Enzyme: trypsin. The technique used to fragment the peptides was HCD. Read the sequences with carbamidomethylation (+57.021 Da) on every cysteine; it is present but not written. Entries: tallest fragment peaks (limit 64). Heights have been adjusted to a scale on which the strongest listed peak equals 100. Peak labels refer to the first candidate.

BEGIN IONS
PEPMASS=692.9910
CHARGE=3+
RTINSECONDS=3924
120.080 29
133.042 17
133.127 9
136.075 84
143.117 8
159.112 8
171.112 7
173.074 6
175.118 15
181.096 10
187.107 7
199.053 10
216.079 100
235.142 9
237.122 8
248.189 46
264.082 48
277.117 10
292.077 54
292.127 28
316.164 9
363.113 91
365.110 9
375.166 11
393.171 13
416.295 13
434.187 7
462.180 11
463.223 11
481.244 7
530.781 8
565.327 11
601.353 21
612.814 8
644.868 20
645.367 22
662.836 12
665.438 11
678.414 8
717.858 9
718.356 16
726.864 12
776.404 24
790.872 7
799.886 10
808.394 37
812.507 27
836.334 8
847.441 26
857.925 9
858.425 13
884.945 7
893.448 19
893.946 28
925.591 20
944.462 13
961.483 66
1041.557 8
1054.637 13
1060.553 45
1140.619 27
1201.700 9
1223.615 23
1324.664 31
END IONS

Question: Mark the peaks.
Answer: 175.118: y1 | 416.295: y3 | 645.367: y5 | 776.404: y6 | 847.441: y7 | 961.483: y8 | 481.244: y8++ | 1060.553: y9 | 530.781: y9++ | 1223.615: y10 | 1324.664: y11 | 662.836: y11++ | 726.864: y12++ | 808.394: y13++ | 857.925: y14++ | 893.448: y15++ | 292.077: b2 | 363.113: b3 | 462.180: b4 | 944.462: y8-NH3 | 717.858: y12-H2O++ | 718.356: y12-NH3++ | 799.886: y13-NH3++ | 884.945: y15-NH3++ | 836.334: b7-H2O | 133.042: a1 | 264.082: a2 | 434.187: a4 | 143.117: int(AV-CO) | 171.112: int(AV) | 292.127: int(YQ) | 136.075: Y immonium | 858.425: y14++ iso1 | 893.946: y15++ iso1

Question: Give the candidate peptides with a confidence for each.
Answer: CMAVYQTYVNAMNDKIR (0.99)